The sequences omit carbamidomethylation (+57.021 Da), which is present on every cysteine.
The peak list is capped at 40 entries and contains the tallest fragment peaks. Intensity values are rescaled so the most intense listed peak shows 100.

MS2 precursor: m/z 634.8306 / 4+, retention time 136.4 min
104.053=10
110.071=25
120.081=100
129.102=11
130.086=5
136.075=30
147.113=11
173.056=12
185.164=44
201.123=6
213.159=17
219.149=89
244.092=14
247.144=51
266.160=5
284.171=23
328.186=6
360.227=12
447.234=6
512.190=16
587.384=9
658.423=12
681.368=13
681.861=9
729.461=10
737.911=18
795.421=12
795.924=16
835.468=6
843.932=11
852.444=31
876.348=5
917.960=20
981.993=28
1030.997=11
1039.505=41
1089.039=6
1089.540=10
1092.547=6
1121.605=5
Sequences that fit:
1. FVIVDGAMNDLLRPSLYNAYHK (secure)
Mods: none
Chemical formula: C116H178N30O32S
Monoisotopic mass: 2535.2944 Da
Precursor mass error: -0.4 ppm
Backbone bonds with an ion: 13 of 21
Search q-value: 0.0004
Order taken from the database: F1-V2, G6-A7, L12-R13, P14-A19
Peak labels:
y1+ 147.113
y2+ 284.171
y3+ 447.234
y9+ 1092.547
y11++ 681.368
y12++ 737.911
y13++ 795.421
y14++ 852.444
y15++ 917.960
y17++ 981.993
y18++ 1039.505
y19++ 1089.039
b2+ 247.144
b3+ 360.227
y1-H2O+ 129.102
y1-NH3+ 130.086
y2-H2O+ 266.160
y14-NH3++ 843.932
y18-NH3++ 1030.997
a2+ 219.149
internal DG 173.056
internal VI-CO 185.164
internal SL 201.123
internal VI 213.159
internal DGA 244.092
internal IVD 328.186
Imm-M 104.053
Imm-H 110.071
Imm-F 120.081
Imm-Y 136.075
y13++ isotope 795.924
y19++ isotope 1089.540

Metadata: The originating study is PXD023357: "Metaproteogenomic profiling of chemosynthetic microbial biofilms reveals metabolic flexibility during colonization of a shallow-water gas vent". The digesting enzyme was trypsin.